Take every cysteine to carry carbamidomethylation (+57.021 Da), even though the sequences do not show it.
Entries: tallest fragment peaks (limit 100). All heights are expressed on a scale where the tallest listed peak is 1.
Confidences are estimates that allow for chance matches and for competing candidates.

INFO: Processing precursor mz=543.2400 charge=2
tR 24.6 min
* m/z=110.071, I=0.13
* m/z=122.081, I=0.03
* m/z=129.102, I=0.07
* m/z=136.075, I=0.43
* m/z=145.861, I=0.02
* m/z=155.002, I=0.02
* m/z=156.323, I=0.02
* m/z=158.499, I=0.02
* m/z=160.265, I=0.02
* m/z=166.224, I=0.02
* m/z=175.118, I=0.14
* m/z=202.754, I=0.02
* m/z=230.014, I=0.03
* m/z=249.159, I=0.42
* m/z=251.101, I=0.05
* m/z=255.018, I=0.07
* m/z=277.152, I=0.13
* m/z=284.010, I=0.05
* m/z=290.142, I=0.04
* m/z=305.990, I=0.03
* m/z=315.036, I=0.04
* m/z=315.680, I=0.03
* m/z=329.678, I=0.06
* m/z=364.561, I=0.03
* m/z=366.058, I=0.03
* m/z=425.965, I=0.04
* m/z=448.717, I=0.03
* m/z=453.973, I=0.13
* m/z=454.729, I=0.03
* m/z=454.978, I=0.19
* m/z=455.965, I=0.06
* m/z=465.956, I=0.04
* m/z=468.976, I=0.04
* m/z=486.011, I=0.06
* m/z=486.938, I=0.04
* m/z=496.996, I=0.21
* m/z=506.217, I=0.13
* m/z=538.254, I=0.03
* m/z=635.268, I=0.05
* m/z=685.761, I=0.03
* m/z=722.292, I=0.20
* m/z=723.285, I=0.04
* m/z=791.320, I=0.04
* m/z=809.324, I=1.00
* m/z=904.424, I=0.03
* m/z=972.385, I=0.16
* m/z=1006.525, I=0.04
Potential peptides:
1. LYSSESEDR (99%)
Share of listed intensity explained: 61%
From protein: Nicotinamide/nicotinic acid mononucleotide adenylyltransferase 1 (NMNAT1, Q9HAN9)
Residues whose order the peaks leave open: S6-E7
Ions assigned:
m/z 175.118: y1
m/z 290.142: y2
m/z 506.217: y4
m/z 635.268: y5
m/z 722.292: y6
m/z 809.324: y7
m/z 972.385: y8
m/z 277.152: b2
m/z 791.320: y7-H2O
m/z 249.159: a2
m/z 251.101: int YS
m/z 136.075: imm. Y

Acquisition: Sample: Homo sapiens. Which fragmentation method? HCD.